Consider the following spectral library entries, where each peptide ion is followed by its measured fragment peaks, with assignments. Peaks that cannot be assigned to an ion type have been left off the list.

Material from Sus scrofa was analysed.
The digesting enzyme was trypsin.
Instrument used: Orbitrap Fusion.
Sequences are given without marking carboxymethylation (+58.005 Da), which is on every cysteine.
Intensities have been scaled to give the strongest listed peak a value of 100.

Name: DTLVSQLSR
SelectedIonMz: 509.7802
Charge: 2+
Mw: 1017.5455
mz_values: [175.12,189.09,199.07,217.08,262.15,302.17,312.16,330.17,358.21,375.24,392.74,401.24,429.23,503.29,572.31,573.30,590.33,671.39,689.39,802.48]
intensity_values: [10.9,14.1,8.2,15.3,5.8,1.5,47.2,11.9,1.5,5.6,1.7,1.3,4.1,9.4,1.9,2.3,100.0,1.6,60.4,22.8]
annotation: ["y1","a2","b2-H2O","b2","y2","a3","b3-H2O","b3","y3-NH3","y3","y7-H2O²⁺","a4","b4","y4","y5-H2O","y5-NH3","y5","y6-H2O","y6","y7"]
Conf.: near certain

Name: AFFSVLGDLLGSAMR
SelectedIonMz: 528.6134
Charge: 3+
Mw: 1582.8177
mz_values: [175.12,191.12,219.11,286.14,306.16,377.20,435.20,464.23,503.24,521.25,534.27,552.28,634.33,747.42,819.41,837.42,862.44,919.46,932.49,1032.55]
intensity_values: [6.9,19.4,6.1,4.6,3.4,4.2,3.6,11.1,5.8,100.0,6.0,4.8,29.7,6.1,4.5,11.1,5.0,11.5,4.3,4.4]
annotation: ["y1","a2","b2","int. LGD","y2","y3","b4-H2O","y4","y5-H2O","y5","b5-H2O","b5","y6","y7","b8-H2O","b8","y8","y9","b9-H2O","y10"]
Conf.: near certain

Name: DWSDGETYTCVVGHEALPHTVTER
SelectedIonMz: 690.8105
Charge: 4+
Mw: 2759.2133
mz_values: [159.09,274.12,284.10,302.11,420.22,605.33,673.85,723.38,724.38,791.37,820.38,839.44,853.42,853.93,903.95,934.50,935.49,985.48,1023.57,1036.00,1036.50,1129.05]
intensity_values: [13.6,100.0,31.3,40.2,26.9,17.7,42.7,36.2,16.2,20.0,22.5,62.9,21.7,39.9,66.7,20.4,14.8,56.6,18.7,29.3,61.7,15.4]
annotation: ["imm(W)","a2","b2-H2O","b2","y7²⁺","y5","y12²⁺","y13²⁺","y6-H2O","y21³⁺","y22³⁺","y7","y15²⁺","y15²⁺ isotope","y16²⁺","y8-H2O","y8-NH3","y17²⁺","y9","y18²⁺","y18²⁺ isotope","y20²⁺"]
Conf.: near certain